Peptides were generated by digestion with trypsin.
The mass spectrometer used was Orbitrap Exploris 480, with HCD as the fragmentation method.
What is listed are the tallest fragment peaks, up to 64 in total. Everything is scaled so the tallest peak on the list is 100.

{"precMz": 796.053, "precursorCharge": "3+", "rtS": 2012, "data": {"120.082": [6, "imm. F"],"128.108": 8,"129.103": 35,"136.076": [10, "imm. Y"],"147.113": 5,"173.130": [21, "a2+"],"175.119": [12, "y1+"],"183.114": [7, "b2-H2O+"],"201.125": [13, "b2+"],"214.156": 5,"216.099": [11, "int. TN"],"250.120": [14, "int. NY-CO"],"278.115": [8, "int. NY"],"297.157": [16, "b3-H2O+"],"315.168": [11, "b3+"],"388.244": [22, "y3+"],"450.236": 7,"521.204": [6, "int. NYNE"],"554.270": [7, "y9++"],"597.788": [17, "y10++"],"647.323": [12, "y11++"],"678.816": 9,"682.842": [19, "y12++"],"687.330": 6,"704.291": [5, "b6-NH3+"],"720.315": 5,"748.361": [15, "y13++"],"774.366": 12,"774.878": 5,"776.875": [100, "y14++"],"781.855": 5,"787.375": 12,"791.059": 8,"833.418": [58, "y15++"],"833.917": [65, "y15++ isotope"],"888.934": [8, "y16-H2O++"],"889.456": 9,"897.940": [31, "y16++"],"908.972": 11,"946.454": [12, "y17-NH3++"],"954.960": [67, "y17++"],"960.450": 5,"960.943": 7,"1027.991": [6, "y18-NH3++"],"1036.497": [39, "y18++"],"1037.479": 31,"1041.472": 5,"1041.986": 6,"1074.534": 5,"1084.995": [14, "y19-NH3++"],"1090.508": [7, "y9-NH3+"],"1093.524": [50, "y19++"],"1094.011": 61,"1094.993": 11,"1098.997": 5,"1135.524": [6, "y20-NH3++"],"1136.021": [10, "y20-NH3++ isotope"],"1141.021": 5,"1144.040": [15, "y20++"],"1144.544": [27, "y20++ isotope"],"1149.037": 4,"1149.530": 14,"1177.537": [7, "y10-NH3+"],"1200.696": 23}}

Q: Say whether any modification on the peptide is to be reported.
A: Nope.

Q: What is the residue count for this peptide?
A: 21 amino acid residues.

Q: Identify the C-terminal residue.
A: R, arginine.

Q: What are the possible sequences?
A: VTNYNELGMAVSPSWSFDGRR
ID confidence: 99%
Also possible: -

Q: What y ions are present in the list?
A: y1, y3, y9, y10, y11, y12, y13, y14, y15, y16, y17, y18, y19 and y20.

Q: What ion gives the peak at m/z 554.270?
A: Peak m/z 554.270 -> y9++: the last 9 residues (PSWSFDGRR), charge 2+.